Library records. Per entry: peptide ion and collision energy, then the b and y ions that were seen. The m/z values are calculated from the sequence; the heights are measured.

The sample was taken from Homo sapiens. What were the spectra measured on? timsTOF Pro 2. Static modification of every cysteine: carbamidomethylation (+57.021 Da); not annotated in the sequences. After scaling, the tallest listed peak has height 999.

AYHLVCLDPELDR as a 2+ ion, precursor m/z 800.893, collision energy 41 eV
372.167|999 = b3
485.251|443 = b4
584.319|999 = b5
629.325|936 = y5
744.350|632 = b6
857.434|430 = b7
857.436|746 = y7
972.461|860 = b8
1017.467|645 = y8
1229.620|417 = y10

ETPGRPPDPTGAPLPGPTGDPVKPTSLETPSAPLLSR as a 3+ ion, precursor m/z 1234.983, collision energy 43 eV
541.273|672 = b5
585.372|379 = y5
798.951|999 = y15++
850.405|350 = b8
941.541|450 = y9
1118.074|601 = b23++
1386.701|213 = b14
1468.801|270 = y14

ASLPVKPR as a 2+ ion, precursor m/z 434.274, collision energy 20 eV
272.160|56 = b3
369.213|30 = b4
468.282|56 = b5
499.335|30 = y4
596.377|999 = b6
596.388|72 = y5
693.429|31 = b7
709.472|21 = y6
796.504|19 = y7